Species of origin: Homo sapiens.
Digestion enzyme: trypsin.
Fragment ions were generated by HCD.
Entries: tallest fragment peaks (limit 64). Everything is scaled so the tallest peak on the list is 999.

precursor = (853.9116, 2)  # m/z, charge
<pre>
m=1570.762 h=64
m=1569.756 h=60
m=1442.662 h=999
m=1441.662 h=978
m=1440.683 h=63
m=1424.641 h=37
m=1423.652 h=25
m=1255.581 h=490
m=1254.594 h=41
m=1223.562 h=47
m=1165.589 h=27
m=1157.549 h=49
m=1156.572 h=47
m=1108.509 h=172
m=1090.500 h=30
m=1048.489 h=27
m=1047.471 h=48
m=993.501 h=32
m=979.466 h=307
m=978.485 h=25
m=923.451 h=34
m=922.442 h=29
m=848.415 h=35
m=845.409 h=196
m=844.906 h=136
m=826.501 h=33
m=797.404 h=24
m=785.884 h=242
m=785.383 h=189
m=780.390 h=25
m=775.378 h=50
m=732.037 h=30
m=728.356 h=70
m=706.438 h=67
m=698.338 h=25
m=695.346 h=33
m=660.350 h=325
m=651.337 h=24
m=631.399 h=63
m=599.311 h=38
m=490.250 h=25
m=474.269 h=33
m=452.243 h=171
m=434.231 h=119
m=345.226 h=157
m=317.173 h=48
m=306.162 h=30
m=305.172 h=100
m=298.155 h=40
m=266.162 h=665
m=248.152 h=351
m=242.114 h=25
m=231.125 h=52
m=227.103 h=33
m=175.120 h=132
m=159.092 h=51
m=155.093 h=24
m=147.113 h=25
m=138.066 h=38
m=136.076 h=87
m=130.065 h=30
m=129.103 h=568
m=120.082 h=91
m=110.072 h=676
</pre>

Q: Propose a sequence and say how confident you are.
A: HKWFEGFN(deam)WEGLR, confident

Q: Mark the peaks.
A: 110.072 [immonium H]; 120.082 [immonium F]; 159.092 [immonium W]; 175.120 [y1]; 248.152 [b2-H2O]; 266.162 [b2]; 345.226 [y3]; 434.231 [b3-H2O]; 452.243 [b3]; 474.269 [y4]; 599.311 [b4]; 660.350 [y5]; 728.356 [b5]; 775.378 [y6]; 785.383 [b6]; 844.906 [parent-H2O++]; 845.409 [parent-H2O++ isotope]; 922.442 [y7]; 923.451 [y7 isotope]; 979.466 [y8]; 1047.471 [b8]; 1090.500 [y9-H2O]; 1108.509 [y9]; 1255.581 [y10]; 1423.652 [y11-H2O]; 1424.641 [y11-NH3]; 1441.662 [y11]; 1442.662 [y11 isotope]; 1569.756 [y12]; 1570.762 [y12 isotope]

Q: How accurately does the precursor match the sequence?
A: Against the calculated m/z of 853.9073, the error is +5.0 ppm.

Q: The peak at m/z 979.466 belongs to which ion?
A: The peak at m/z 979.466 is y8: the last 8 residues (GFNWEGLR), charge 1+.

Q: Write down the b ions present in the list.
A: b2, b3, b4, b5, b6 and b8.